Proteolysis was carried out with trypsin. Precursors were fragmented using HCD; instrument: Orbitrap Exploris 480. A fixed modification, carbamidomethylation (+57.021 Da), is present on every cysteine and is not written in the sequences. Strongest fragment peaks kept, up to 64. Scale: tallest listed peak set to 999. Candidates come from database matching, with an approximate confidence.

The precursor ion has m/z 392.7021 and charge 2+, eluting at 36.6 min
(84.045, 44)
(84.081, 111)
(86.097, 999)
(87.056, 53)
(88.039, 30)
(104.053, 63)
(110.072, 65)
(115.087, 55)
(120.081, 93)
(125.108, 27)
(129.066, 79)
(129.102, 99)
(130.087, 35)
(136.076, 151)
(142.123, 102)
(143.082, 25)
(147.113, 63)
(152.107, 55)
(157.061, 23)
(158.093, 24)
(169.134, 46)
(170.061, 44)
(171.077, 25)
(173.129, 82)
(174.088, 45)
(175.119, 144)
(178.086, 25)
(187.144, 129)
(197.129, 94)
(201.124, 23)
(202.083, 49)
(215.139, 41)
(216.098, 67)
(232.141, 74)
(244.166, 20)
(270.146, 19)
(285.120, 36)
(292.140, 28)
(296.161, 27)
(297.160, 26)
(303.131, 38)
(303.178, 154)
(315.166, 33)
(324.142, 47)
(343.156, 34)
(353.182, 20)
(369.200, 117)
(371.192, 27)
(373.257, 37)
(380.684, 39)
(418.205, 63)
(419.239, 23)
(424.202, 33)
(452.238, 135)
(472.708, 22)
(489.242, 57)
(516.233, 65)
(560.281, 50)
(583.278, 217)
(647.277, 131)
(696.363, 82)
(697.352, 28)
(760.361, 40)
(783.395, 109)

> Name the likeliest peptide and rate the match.
[-17.0265]-QIAADQR (prob. 99%)

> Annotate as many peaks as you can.
175.119 y1; 303.178 y2; 418.205 y3; 489.242 y4; 560.281 y5; 296.161 b3; 158.093 y1-NH3; 84.045 a1; 197.129 a2; 371.192 internal IAAD; 86.097 imm L/I; 88.039 imm D
Probable co-eluting peptide: LTNSLMM[+15.9949]HGR (3+, m/z 392.53): 215.139 b2; 232.141 y2; 369.200 y3; 516.233 y4; 647.277 y5; 760.361 y6